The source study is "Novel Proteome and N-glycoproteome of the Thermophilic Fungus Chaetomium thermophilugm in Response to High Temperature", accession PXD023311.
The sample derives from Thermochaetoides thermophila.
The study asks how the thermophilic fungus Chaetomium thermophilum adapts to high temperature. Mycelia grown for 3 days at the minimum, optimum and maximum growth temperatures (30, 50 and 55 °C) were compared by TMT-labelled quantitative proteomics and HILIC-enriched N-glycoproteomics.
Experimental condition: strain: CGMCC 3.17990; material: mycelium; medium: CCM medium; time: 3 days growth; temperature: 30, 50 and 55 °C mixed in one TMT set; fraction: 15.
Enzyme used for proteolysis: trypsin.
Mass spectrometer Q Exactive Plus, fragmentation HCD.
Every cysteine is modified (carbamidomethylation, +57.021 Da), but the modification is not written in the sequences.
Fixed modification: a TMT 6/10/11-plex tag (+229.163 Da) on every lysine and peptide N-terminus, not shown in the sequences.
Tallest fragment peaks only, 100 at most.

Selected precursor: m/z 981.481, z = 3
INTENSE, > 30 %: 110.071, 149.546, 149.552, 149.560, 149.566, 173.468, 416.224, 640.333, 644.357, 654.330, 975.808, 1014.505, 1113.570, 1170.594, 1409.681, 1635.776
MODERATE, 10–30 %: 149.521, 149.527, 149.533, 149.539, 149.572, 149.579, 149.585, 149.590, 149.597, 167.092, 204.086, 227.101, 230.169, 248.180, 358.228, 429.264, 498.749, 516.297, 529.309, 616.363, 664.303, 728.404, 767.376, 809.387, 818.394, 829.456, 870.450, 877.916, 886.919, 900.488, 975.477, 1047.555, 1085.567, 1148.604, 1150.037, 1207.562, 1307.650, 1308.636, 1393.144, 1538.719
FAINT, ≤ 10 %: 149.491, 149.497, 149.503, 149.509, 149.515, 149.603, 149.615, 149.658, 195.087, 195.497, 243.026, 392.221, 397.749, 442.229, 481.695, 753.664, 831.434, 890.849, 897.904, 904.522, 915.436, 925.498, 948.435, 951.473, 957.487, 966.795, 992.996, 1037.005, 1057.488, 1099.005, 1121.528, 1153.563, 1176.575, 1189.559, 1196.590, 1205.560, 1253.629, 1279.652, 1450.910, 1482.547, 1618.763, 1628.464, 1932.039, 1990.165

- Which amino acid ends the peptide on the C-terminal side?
  Arginine (R).

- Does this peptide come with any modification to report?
  No, there is none to report.

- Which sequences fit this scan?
  QASQPESGVGHPETCTFATAQLPSGR
Estimated confidence: almost certain

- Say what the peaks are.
    110.07 imm. H
  167.09 GH-CO internal
  195.09 GH internal
  227.10 PE internal
  230.17 intact tag
  358.23 b1
  416.22 y4
  429.26 b2
  442.23 y9-NH3++
  516.30 b3
  529.31 y5
  616.36 a4
  644.36 b4
  654.33 b11++
  728.40 y7
  767.38 b13++
  809.39 b14-NH3++
  818.39 y15++
  829.46 y8
  870.45 b6
  877.92 y16-H2O++
  886.92 y16++
  900.49 y9
  915.44 y17++
  948.44 b16++
  957.49 b7
  975.48 prec-H2O+++
  975.81 prec-NH3+++
  1014.51 b8
  1047.56 y10
  1057.49 b18++
  1099.01 b19-H2O++
  1113.57 b9
  1148.60 y11
  1150.04 y22++
  1153.56 b10-NH3
  1170.59 b10
  1205.56 y23-NH3++
  1207.56 b21++
  1279.65 a11
  1307.65 b11
  1308.64 y12
  1409.68 y13
  1538.72 y14
  1618.76 y15-NH3
  1635.78 y15

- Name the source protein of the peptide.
  pyridoxal 5'-phosphate synthase (CTHT_0032540, G0S578, Chaetomium thermophilum), residues 64 to 89.

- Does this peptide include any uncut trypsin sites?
  The peptide contains none.

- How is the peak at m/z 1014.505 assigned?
  You are looking at b8 at m/z 1014.505, which corresponds to the first 8 residues (QASQPESG), charge 1+.